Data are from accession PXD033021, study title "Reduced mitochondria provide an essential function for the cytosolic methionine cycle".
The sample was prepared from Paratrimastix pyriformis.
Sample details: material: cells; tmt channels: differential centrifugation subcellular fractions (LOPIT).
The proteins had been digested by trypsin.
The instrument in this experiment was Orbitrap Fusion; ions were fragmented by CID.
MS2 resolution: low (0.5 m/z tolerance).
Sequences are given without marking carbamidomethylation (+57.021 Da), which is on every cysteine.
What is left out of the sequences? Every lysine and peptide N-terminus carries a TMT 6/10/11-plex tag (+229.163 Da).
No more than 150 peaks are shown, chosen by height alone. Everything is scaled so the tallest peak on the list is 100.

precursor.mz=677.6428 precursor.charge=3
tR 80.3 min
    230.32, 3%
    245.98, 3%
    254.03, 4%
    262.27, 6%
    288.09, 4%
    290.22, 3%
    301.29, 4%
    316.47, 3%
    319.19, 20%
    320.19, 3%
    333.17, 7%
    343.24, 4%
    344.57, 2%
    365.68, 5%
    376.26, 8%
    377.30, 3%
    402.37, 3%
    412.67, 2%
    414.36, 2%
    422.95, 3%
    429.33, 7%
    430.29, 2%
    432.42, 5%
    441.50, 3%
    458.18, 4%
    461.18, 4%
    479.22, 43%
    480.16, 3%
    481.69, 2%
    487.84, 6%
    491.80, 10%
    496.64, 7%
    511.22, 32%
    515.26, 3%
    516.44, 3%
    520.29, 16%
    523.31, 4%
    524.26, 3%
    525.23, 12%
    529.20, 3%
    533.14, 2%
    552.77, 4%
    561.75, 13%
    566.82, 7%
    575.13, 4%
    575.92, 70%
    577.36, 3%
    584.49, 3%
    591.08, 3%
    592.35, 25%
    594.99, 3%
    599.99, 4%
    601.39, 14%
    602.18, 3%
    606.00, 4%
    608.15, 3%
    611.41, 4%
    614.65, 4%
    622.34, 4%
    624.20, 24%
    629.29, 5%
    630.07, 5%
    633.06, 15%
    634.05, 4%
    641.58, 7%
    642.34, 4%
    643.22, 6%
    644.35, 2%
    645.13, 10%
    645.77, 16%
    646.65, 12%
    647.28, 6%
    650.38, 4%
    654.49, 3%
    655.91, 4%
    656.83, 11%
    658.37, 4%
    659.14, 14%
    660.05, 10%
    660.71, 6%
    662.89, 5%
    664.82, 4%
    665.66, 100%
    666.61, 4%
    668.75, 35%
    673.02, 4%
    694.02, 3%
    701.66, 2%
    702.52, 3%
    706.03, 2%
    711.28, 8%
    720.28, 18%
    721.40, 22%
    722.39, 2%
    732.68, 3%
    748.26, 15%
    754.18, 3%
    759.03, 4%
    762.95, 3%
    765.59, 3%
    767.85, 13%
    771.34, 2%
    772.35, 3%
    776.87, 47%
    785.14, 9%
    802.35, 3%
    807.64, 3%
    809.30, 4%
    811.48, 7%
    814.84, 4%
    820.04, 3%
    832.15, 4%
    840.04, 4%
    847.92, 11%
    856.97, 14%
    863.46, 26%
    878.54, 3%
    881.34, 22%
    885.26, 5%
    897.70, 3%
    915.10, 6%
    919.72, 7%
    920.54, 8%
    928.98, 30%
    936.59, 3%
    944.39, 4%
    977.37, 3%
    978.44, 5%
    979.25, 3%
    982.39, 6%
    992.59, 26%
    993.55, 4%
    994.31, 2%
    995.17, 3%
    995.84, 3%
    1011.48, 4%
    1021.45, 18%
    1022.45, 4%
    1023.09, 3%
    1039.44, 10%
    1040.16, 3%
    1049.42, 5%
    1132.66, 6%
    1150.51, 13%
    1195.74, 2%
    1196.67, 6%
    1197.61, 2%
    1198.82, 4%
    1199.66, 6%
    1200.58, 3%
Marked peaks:
y3	319.19
b2	429.33
b2 isotope	430.29
y4	479.22
y4 isotope	480.16
y8++	491.80
y9-H2O++	511.22
y9++	520.29
b8++	525.23
b9++	575.92
y5	592.35
y12-H2O++	668.75
b11-H2O++	711.28
y6	721.40
y6 isotope	722.39
b5	748.26
b12-H2O++	767.85
b12++	776.87
b13-H2O++	847.92
b13++ or y15-H2O++	856.97
b6	863.46
y7	881.34
b15++	928.98
y8	982.39
b7	992.59
b7 isotope	993.55
y9	1039.44
b9	1150.51
Possible peptides:
1. AQFTADEGTCELCGSR (prob. 99%)
Modified residues: only the fixed ones; Elemental formula: C79[13C]4H132N23[15N]O31S2; Share of listed intensity explained: 43%; Bonds covered: 11 of 15; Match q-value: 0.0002; Order not fixed by the main ion series: A1-Q2, F3-A5, G14-S15